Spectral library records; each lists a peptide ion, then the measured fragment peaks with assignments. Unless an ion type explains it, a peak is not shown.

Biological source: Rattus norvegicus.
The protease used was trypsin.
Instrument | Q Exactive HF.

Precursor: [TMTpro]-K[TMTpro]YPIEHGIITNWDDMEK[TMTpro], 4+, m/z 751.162
159.092;22 "imm W",305.214;22 "whole tag",451.320;73 "y1",
562.351;12 "y2-H2O",580.361;43 "y2",708.422;26 "b7-H2O^2",
711.402;30 "y3",737.517;9 "b1",826.429;32 "y4",
900.580;20 "b2",941.456;31 "y5",1082.721;7 "a4",
1110.717;23 "b4",1127.532;9 "y6",1211.765;9 "a5",
1239.760;100 "b5",1342.632;7 "y8",1632.012;11 "a9",
1660.007;58 "b9",1743.045;40 "b10-H2O",1761.056;14 "b10",
1875.096;50 "b11",2176.205;13 "b13",2273.205;14 "b14-H2O",
2291.232;25 "b14"
Match probability: 99%

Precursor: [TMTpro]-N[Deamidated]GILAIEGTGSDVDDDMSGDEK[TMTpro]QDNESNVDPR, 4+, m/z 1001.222
157.133;3 "int. LA-CO",175.119;7 "y1",185.128;2 "int. LA",
243.134;3 "int. IE",255.145;3 "y2-NH3",272.172;100 "y2",
300.155;2 "int. IEG",305.214;2 "whole tag",387.198;2 "y3",
420.241;11 "b1",477.263;3 "b2",562.352;3 "a3",
590.347;26 "b3",675.436;2 "a4",687.342;4 "y6",
703.431;44 "b4",746.473;2 "a5",774.468;86 "b5",
859.557;2 "a6",887.552;32 "b6",930.427;6 "y8",
1016.595;19 "b7",1045.454;3 "y9",1073.617;5 "b8",
1173.512;2 "y10",1174.664;3 "b9",1213.676;2 "b10-H2O",
1415.734;2 "b12-H2O",1605.815;3 "y11",1734.857;5 "y12",
1906.906;6 "y14",1993.938;7 "y15",2124.978;6 "y16",
2240.004;6 "y17",2355.033;7 "y18",2452.037;3 "y19-H2O",
2470.060;12 "y19",2569.128;6 "y20",2684.155;5 "y21",
2771.185;4 "y22",2828.202;6 "y23",2929.246;2 "y24",
2968.264;3 "y25-H2O",2986.276;5 "y25",3115.315;2 "y26"
Match probability: 99%

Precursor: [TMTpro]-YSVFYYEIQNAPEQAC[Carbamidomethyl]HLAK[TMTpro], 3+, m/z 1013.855
110.071;7 "imm H",120.081;7 "imm F",136.076;39 "imm Y",
227.103;4 "int. PE",243.109;5 "int. QN",293.113;9 "int. YE",
305.214;7 "whole tag",355.161;8 "int. PEQ",426.198;5 "int. APEQ",
451.320;21 "y1",456.176;5 "int. YYE",468.277;14 "b1",
522.357;41 "y2",555.310;13 "b2",626.383;5 "a3",
635.441;27 "y3",636.368;5 "b3-H2O",654.378;30 "b3",
723.287;8 "int. PEQAC[Carbamidomethyl]H",772.500;28 "y4",773.451;4 "a4",
801.446;66 "b4",932.531;24 "y5",936.515;7 "a5",
964.510;80 "b5",1003.568;20 "y6",1099.581;6 "a6",
1114.600;9 "y7-NH3",1127.573;39 "b6",1131.630;10 "y7",
1228.621;6 "a7",1256.616;75 "b7",1260.670;7 "y8",
1340.703;11 "y9-NH3",1357.722;100 "y9",1369.700;30 "b8",
1428.759;23 "y10",1497.759;12 "b9",1542.801;17 "y11",
1611.801;14 "b10",1682.838;31 "b11",1783.946;6 "y13"
Match probability: 99%

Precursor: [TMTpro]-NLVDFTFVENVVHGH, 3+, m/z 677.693
110.071;17 "imm H",120.081;100 "imm F",156.077;12 "y1",
195.088;8 "y2-H2O",213.098;17 "y2",215.103;4 "int. VD",
221.128;7 "int. FT-CO",229.118;2 "int. VE",231.113;4 "int. FT-H2O",
244.093;2 "int. EN",249.123;4 "int. FT",294.156;3 "int. VHG",
305.214;6 "whole tag",343.161;7 "int. VEN",346.140;10 "int. DFT-H2O",
350.157;29 "y3",364.150;3 "int. DFT",419.257;24 "b1",
442.229;4 "int. VENV",449.225;11 "y4",504.347;7 "a2",
532.342;53 "b2",548.293;3 "y5",603.415;4 "a3",
631.410;38 "b3",662.337;10 "y6",746.437;94 "b4",
773.369;4 "y7-H2O",791.379;19 "y7",865.512;4 "a5",
890.448;6 "y8",893.505;20 "b5",976.543;11 "b6-H2O",
994.553;13 "b6",1037.516;11 "y9",1123.612;6 "b7-H2O",
1138.564;4 "y10",1141.623;4 "b7"
Match probability: 99%